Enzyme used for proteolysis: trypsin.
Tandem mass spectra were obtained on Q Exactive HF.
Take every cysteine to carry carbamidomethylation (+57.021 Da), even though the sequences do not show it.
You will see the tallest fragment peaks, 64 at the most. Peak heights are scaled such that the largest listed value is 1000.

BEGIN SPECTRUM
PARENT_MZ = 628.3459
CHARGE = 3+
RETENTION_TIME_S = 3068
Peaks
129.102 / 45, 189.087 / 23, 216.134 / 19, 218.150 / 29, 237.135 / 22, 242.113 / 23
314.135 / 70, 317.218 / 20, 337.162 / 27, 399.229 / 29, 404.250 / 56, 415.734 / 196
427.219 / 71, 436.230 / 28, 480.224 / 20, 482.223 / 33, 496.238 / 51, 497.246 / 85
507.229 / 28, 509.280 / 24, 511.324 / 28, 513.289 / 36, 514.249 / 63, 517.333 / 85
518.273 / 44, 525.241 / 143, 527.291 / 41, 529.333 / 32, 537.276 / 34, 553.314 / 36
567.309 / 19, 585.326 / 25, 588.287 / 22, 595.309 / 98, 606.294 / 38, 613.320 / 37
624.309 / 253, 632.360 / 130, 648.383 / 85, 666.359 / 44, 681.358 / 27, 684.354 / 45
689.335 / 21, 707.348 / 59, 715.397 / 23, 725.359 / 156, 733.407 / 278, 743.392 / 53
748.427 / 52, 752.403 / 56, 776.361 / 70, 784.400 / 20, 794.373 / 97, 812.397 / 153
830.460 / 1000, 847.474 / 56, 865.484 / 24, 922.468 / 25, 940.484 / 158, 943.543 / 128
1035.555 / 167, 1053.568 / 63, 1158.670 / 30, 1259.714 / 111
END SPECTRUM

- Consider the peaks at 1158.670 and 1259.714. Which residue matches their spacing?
  Observed difference: 101.044. Matching residue: threonine (T). Residue mass: 101.048.

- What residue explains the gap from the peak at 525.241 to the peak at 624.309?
  Observed difference: 99.068. Matching residue: valine (V). Residue mass: 99.068.

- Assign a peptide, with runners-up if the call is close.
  {"STAQHVTSKLPTDLSVAK": 0.99}

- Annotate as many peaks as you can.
  129.102 (y1-H2O); 189.087 (b2); 216.134 (int SK); 218.150 (y2); 237.135 (int HV); 242.113 (b3-H2O); 314.135 (int PTD); 317.218 (y3); 337.162 (int AQH); 404.250 (y4); 415.734 (y8²⁺); 427.219 (int LPTD); 436.230 (int AQHV); 497.246 (a5); 507.229 (b5-H2O); 514.249 (int PTDLS); 517.333 (y5); 525.241 (b5); 527.291 (b10²⁺); 606.294 (b6-H2O); 613.320 (int PTDLSV); 624.309 (b6); 632.360 (y6); 707.348 (b7-H2O); 715.397 (y7-H2O); 725.359 (b7); 733.407 (y7); 748.427 (y14²⁺); 794.373 (b8-H2O); 830.460 (y8); 922.468 (b9-H2O); 940.484 (b9); 943.543 (y9); 1035.555 (b10-H2O); 1053.568 (b10); 1158.670 (y11); 1259.714 (y12)

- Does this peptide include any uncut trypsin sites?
  Missed sites: 1, after K9.

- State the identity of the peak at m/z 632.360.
  The signal at m/z 632.360 corresponds to y6, namely the last 6 residues (DLSVAK), charge 1+.

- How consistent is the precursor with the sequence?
  The m/z should be 628.3459 in theory, so the error is -0.1 ppm.

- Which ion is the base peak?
  The m/z 830.460 peak is y8, meaning the last 8 residues (PTDLSVAK), charge 1+.